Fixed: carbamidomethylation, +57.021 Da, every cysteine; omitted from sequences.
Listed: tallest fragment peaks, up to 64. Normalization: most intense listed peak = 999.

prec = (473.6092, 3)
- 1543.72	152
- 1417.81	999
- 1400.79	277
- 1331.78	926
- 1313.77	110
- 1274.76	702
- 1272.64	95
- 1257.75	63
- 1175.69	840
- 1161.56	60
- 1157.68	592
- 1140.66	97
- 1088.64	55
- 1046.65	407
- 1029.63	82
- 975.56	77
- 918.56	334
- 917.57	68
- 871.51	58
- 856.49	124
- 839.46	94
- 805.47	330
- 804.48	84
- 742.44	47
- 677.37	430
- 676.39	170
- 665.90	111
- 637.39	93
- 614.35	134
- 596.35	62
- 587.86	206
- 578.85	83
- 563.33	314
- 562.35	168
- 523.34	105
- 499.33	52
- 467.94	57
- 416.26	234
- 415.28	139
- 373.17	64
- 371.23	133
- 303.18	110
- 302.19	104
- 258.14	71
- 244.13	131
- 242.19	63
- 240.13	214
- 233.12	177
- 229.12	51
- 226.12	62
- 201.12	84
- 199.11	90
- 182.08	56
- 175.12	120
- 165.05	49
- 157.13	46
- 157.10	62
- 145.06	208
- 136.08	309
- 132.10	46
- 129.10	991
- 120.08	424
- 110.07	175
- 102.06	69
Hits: {"SGVEKLKNFLQR": 0.99}
Mods: none | Formula: C63H107N19O18 | Share of listed intensity explained: 68% | Backbone bonds with an ion: 11 of 11 | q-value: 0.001 | Source protein: Mucin-like protein 2 (Mucl2, P02815)
Fragment annotation:
102.06,imm(E)
120.08,imm(F)
129.10,int. GV-CO
145.06,b2
157.10,int. GV
175.12,y1
201.12,int. VE-CO
226.12,b3-H2O
229.12,int. VE
240.13,int. EK-H2O
242.19,int. KL
244.13,b3
258.14,int. EK
303.18,y2
371.23,int. EKL
373.17,b4
416.26,y3
467.94,prec-NH3+++
499.33,int. EKLK
563.33,y4
596.35,b6-H2O
614.35,b6
677.37,y5
742.44,b7
805.47,y6
839.46,b8-NH3
856.49,b8
918.56,y7
1029.63,y8-NH3
1046.65,y8
1157.68,y9-H2O
1175.69,y9
1257.75,y10-NH3
1274.76,y10
1313.77,y11-H2O
1331.78,y11

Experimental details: The material is from Mus musculus. Conditions of this sample: extract: 80% acetonitrile supernatant, HLB solid phase extraction, reduced and alkylated peptides. Digestion enzyme: none used. What were the spectra measured on? Q Exactive.